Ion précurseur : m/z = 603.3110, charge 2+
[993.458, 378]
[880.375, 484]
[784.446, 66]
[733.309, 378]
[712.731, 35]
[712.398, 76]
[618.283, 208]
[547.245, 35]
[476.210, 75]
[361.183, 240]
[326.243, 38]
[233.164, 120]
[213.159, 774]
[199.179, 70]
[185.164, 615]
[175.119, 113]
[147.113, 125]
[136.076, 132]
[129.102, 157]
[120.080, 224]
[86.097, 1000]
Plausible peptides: {"VLLFDAAN(deam)GER": "confident, 99%"}
Modified residues: deamidation on N8
Mass error: -1.1 ppm
Intensity explained: 87%
From protein: Mannose/glucose ABC transporter-ATP binding subunit (gtsD, Q88P35)
Peak labels:
86.097	imm L/I
213.159	b2
185.164	a2
880.375	y8
733.309	y7
993.458	y9
361.183	y3
120.080	imm F
618.283	y6
175.119	y1
712.398	b7-H2O
476.210	y4
326.243	b3
547.245	y5

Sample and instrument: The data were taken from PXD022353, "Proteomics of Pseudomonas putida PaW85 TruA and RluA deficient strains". The material is from Pseudomonas putida KT2440. Conditions of this sample: strain: PaW85 (KT2440 isogenic); material: whole cells; genotype: rluA deletion; medium: M9 glucose + casamino acids; time: mid-log phase. Enzymatic digestion was performed using trypsin. Run on LTQ Orbitrap XL.